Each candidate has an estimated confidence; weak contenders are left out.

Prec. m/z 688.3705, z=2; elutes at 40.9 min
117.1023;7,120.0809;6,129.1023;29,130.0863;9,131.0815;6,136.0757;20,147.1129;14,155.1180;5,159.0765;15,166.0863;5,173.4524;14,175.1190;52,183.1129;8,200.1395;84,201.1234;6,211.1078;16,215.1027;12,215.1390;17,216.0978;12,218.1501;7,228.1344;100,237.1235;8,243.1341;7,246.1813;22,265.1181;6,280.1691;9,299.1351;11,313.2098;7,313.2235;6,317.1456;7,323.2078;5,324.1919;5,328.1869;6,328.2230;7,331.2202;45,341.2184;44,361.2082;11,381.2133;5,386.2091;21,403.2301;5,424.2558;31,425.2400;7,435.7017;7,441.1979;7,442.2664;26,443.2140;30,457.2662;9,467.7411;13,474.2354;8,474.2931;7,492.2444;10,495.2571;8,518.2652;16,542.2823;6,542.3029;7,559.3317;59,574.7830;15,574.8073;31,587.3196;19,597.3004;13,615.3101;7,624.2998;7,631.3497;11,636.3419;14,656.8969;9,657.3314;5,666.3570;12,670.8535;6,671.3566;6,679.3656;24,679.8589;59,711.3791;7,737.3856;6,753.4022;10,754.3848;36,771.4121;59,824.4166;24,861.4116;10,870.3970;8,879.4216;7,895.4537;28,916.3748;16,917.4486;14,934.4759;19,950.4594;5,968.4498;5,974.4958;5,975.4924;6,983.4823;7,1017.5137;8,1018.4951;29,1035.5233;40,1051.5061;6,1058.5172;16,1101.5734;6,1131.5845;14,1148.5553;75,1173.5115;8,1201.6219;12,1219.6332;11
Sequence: NLLTYPDVERR
Est. probability: 0.99
PTMs: none
Elemental formula: C60H98N18O19
Precursor error: +0.6 ppm
Intensity explained: 61%
Bonds covered: 8 of 10
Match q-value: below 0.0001
From protein: Carbonic anhydrase (cynT, A0AA86AN79)
Residues: 168-178
Species: Sulfurospirillum multivorans
Observed mass: 1374.726 Da
Interpreted peaks: 175.1190 y1+, 331.2202 y2+, 559.3317 y4+, 771.4121 y6+, 386.2091 y6++, 934.4759 y7+, 467.7411 y7++, 1035.5233 y8+, 518.2652 y8++, 574.8073 y9++, 631.3497 y10++, 228.1344 b2+, 341.2184 b3+, 442.2664 b4+, 1201.6219 b10+, 313.2098 y2-H2O+, 542.3029 y4-NH3+, 657.3314 y5-NH3+, 753.4022 y6-H2O+, 754.3848 y6-NH3+, 917.4486 y7-NH3+, 1017.5137 y8-H2O+, 1018.4951 y8-NH3+, 1131.5845 y9-NH3+, 211.1078 b2-NH3+, 323.2078 b3-H2O+, 324.1919 b3-NH3+, 424.2558 b4-H2O+, 425.2400 b4-NH3+, 587.3196 b5-H2O+, 200.1395 a2+, 313.2235 a3+, 679.3656 prec-H2O++, 679.8589 prec-NH3++, 215.1027 internal DV, 215.1390 internal LT, 237.1235 internal TY-CO, 265.1181 internal TY, 328.2230 internal LLT, 441.1979 internal PDVE, 597.3004 internal PDVER, 136.0757 Y immonium

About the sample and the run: The study's record names Sulfurospirillum multivorans and Sulfurospirillum cavolei NBRC 109482. Experimental condition: material: cells; extract: crude extract, short SDS gel cleanup. Proteins were subjected to digestion with trypsin. Fragment spectra were generated by HCD and measured on Orbitrap Fusion.